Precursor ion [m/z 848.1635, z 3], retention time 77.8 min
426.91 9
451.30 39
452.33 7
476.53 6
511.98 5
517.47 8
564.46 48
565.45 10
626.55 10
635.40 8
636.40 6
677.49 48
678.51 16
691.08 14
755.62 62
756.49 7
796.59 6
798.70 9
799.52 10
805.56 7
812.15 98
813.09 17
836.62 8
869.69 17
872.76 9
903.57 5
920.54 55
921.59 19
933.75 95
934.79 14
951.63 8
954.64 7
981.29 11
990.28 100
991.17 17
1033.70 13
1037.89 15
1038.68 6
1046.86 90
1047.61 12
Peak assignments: b15++ (990.28), b12++ (812.15), b14++ (933.75), b16++ (1046.86), b11++ (755.62), y5 (920.54), y3 (677.49), y2 (564.46), y1 (451.30), y5 iso1 (921.59), b13++ (869.69), y3 iso1 (678.51), b10++ (691.08), y6 (1033.70), b15-H2O++ (981.29), b9++ (626.55), y2 iso1 (565.45), b5++ (426.91), b6 (951.63), y6++ (517.47), y1 iso1 (452.33), y4 (805.56), b6++ (476.53), y11++ (796.59), y5-NH3 (903.57), b7++ (511.98)
Potential peptides: {"[+304.2071]-HILLAVANDEELN[+0.9840]QLLK[+304.2071]": "95%"}
Modified residues: a TMTpro tag on the N-terminus, deamidation on N13 and a TMTpro tag on K17; Molecular formula: C102[13C]14H194N24[15N]4O34; Calculated mass: 2541.4663 Da; Precursor error: +0.9 ppm; Intensity explained: 85%; Cleavages seen: 11 of 16; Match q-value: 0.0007; Observed mass: 2541.469 Da; Order not fixed by the main ion series: H1-A5, N8-D9

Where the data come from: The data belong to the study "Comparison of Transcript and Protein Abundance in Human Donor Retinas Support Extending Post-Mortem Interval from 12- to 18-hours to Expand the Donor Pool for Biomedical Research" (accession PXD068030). The biological material was derived from Homo sapiens. Sample conditions: material: retina (macular punch inferior to fovea); mixed in multiplex: post-mortem interval 12 h and 18 h, 7 donors; fraction: high pH fraction 29% acetonitrile. Proteins were digested with trypsin. Instrument = Orbitrap Eclipse; fragmentation = CID. Fragment masses are of low resolution, good to about 0.5 m/z.